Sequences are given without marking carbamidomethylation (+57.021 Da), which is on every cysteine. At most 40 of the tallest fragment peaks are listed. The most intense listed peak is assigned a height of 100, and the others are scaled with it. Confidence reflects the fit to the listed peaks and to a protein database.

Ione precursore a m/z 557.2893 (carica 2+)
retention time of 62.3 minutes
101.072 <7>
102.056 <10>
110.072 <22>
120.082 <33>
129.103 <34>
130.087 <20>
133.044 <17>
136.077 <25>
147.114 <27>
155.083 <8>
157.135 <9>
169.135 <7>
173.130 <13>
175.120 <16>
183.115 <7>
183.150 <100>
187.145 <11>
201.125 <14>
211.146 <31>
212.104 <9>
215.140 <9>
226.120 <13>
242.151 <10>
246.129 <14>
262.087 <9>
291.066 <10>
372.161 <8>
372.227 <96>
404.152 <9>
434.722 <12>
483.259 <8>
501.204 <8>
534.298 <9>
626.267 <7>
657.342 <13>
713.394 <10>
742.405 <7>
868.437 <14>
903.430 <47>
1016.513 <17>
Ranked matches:
1. PLCELQ[Deamidated]PGAK [very likely]
Monoisotopic mass: 1112.5536 Da
Error: +9.4 ppm
Intensity explained: 58%
Backbone bonds with an ion: 4 of 9
From protein: Bifunctional glutamate/proline--tRNA ligase (EPRS1, P07814)
Residues: 1485-1494
Residues the ladder does not order: C3-Q6, P7-A9
Identified fragments: 147.114 [y1]; 372.227 [y4]; 903.430 [y8]; 1016.513 [y9]; 211.146 [b2]; 129.103 [y1-H2O]; 130.087 [y1-NH3]; 201.125 [y2-NH3]; 183.150 [a2]; 155.083 [int(PG)]; 226.120 [int(PGA)]; 102.056 [imm. E]; 133.044 [imm. C(cam)]

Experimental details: Sampled organism(s): Homo sapiens. Proteolytic enzyme: trypsin. Ion dissociation was performed by HCD.